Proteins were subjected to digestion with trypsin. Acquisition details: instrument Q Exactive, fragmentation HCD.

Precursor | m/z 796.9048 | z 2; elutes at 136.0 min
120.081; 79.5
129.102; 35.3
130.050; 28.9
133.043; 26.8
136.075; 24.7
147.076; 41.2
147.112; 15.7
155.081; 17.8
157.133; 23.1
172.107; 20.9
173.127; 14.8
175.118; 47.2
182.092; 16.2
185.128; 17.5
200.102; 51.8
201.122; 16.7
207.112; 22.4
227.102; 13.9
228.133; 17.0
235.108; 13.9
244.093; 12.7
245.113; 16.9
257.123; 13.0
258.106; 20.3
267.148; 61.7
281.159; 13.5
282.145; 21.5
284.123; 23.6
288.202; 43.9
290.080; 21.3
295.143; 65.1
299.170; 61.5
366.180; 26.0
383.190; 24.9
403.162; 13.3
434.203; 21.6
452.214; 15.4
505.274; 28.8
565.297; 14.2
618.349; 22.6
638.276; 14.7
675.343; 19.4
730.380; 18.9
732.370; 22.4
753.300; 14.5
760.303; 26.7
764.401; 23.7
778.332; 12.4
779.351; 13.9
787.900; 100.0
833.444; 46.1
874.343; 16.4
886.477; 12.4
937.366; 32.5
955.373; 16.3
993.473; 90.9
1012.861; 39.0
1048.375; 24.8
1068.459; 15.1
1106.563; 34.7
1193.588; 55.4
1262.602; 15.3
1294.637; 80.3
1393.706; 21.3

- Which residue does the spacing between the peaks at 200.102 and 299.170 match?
  Subtraction gives 99.068, which matches the residue mass of valine (V) (99.068).

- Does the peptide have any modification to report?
  Yes. To be listed: carbamidomethylation on C7.

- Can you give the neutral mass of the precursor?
  It is 1591.795 Da, since (m/z − 1.00728) × 2 gives that value.

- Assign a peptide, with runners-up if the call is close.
  QAVTSLC[Carbamidomethyl]SQLSTAAR
Conf.: 0.99

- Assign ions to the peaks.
  787.900 → p-H2O^2+
993.473 → y9
1294.637 → y12
299.170 → b3
1193.588 → y11
200.102 → b2
175.118 → y1
833.444 → y8
1106.563 → y10
505.274 → y5
133.043 → Imm-C(cam)
383.190 → b4-NH3
618.349 → y6
282.145 → b3-NH3
1393.706 → y13
172.107 → a2
182.092 → b2-H2O
281.159 → b3-H2O

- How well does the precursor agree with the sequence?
  That is an error of -2.4 ppm, since the calculated m/z is 796.9067.